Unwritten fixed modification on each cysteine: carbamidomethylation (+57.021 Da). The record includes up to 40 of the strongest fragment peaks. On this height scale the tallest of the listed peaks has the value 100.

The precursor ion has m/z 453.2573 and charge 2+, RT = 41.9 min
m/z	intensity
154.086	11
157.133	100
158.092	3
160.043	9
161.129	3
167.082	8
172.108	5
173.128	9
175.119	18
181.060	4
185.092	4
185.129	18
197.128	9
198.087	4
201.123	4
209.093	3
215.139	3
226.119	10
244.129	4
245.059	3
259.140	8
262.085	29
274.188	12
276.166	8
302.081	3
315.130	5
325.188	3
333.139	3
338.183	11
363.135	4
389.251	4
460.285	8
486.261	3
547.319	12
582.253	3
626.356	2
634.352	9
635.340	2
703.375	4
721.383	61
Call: AISSSAISR[+14.0157]
Confidence in the match: fair
Observed mass: 904.500 Da
Peak identities:
276.166: y2
389.251: y3
460.285: y4
547.319: y5
634.352: y6
721.383: y7
185.129: b2
172.108: y1-17
259.140: y2-17
703.375: y7-18
157.133: a2
173.128: internal-IS-28
201.123: internal-IS
333.139: internal-SSSA

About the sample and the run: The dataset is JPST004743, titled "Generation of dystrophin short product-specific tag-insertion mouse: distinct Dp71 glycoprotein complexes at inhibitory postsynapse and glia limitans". The material is from Mus musculus. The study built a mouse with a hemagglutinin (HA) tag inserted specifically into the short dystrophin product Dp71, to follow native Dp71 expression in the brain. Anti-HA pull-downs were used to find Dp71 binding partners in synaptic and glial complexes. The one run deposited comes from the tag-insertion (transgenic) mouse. Protease for the digest: trypsin. Spectra from Q Exactive, fragmentation method HCD.